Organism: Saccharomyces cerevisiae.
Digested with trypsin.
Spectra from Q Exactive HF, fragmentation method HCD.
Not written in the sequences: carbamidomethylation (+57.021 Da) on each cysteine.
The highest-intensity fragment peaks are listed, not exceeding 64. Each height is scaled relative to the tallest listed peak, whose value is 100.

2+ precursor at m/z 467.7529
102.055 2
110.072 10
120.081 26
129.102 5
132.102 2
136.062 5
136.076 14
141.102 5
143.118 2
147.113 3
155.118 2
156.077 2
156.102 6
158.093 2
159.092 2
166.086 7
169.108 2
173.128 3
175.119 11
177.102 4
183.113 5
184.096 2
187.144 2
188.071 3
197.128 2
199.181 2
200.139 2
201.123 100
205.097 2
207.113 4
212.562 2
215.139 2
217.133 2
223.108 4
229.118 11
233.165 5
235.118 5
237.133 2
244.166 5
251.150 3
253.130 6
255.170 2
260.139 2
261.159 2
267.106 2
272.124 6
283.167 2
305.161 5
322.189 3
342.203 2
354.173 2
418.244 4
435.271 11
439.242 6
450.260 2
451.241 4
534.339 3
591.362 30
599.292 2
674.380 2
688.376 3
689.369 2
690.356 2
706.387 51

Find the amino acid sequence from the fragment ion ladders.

In neutral form, the 2+ precursor at m/z 467.7529 has a mass of 933.491 Da.

y ladder as read from the C-terminus, with water plus a proton (19.018) as the base:
y1 175.119: +156.101 = R
y2 322.189: +147.070 = F
y3 435.271: +113.082 = L/I
y4 534.339: +99.068 = V
y5 591.362: +57.023 = G
y6 706.387: +115.025 = D
End of the y ladder to MH+: 228.11 = a gap (could be D + L/I, or E + V, or M + P, in either order)

What the steps support is [228.11 Da]DGVLFR; they leave the rest open. Any L could be I.

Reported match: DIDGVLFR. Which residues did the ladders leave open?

228.11 Da is DI, whose residues add up to 228.111.
Its calculated mass is 933.492 Da, and the precursor gives 933.491.

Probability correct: 99%
Peak assignments: immonium F at 120.081, y1-17 at 158.093, y1 at 175.119, a2 at 201.123, b2 at 229.118, internal LF-28 at 233.165, internal LF at 261.159, internal DGV at 272.124, y2-17 at 305.161, y2 at 322.189, y3-17 at 418.244, y3 at 435.271, y4 at 534.339, y5 at 591.362, y6-18 at 688.376, y6 at 706.387